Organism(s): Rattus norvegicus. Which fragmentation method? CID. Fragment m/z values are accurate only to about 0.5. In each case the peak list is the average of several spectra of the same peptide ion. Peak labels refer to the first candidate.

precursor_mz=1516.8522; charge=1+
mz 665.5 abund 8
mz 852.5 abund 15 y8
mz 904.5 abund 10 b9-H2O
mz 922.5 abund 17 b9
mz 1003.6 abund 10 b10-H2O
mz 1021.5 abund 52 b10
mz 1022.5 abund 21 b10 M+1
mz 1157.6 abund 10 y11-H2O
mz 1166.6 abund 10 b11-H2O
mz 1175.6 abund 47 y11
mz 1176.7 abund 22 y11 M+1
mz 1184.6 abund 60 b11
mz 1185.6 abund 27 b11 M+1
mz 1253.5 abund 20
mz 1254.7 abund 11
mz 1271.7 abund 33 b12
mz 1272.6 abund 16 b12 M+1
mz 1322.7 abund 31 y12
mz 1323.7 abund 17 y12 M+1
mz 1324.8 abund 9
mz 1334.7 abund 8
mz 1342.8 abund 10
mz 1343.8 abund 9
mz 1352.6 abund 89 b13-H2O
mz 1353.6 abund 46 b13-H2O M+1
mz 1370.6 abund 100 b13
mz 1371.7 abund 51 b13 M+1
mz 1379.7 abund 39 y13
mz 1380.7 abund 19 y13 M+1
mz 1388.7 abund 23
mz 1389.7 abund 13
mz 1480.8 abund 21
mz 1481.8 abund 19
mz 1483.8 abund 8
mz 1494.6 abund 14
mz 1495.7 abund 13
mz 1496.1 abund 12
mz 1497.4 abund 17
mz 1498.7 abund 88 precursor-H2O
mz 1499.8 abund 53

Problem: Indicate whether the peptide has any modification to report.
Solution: Modifications to report: none.

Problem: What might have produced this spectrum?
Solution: HGFPLIGSLVYSVK (99%)

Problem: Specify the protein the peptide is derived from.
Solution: NXPE family member 4 (Nxpe4, Q5XI89), residues 396 to 409.

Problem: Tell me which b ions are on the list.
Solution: b9, b10, b11, b12 and b13.

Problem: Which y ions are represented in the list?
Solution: y8, y11, y12 and y13.